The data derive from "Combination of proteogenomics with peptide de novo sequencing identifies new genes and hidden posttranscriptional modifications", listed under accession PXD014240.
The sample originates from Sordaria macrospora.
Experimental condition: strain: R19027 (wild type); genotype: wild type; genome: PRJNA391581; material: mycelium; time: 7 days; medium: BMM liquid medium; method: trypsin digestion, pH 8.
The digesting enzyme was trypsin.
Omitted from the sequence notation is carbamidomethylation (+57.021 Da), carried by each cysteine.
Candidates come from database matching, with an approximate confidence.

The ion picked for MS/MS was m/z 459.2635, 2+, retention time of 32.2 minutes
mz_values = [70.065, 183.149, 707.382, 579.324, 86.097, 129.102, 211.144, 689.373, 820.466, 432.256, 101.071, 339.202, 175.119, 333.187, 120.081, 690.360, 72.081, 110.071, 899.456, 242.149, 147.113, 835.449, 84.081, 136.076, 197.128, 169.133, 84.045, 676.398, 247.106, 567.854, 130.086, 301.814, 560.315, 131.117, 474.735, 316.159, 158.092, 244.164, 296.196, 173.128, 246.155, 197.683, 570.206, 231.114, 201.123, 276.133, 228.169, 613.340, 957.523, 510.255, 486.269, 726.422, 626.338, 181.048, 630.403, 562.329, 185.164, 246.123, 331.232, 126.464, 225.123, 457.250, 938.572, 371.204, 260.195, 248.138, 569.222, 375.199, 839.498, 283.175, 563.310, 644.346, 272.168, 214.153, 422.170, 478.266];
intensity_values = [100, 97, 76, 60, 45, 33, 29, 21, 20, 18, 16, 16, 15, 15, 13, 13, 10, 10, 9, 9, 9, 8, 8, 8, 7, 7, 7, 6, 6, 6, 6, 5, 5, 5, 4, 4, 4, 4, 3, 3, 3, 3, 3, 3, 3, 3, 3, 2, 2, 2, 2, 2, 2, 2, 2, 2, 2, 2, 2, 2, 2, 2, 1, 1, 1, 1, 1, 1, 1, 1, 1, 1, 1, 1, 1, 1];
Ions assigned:
ion	m/z
y1	175.12
y2	246.16
y3	333.19
y4	432.26
y5	579.32
y6	707.38
y7	820.47
b2	211.14
b3	339.20
b4	486.27
y1-17	158.09
y3-17	316.16
y6-18	689.37
y6-17	690.36
a2	183.15
int. LQ-28	214.15
int. LQ	242.15
int. QF-28	248.14
int. QF	276.13
int. QFV	375.20
imm. P	70.07
imm. V	72.08
imm. Q-17	84.05
imm. L/I	86.10
imm. Q	101.07
imm. F	120.08
Rank 1: PLQFVSAR (99%)
Modifications: none | Molecular formula: C42H68N12O11 | Bonds covered: 7 of 7 | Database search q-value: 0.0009 | From protein: 40S ribosomal protein S7 (SMACR_06672, A0A8S8ZP33) | Taxon: Sordaria macrospora | Neutral mass: 916.512 Da | Order not shown by the fragments: none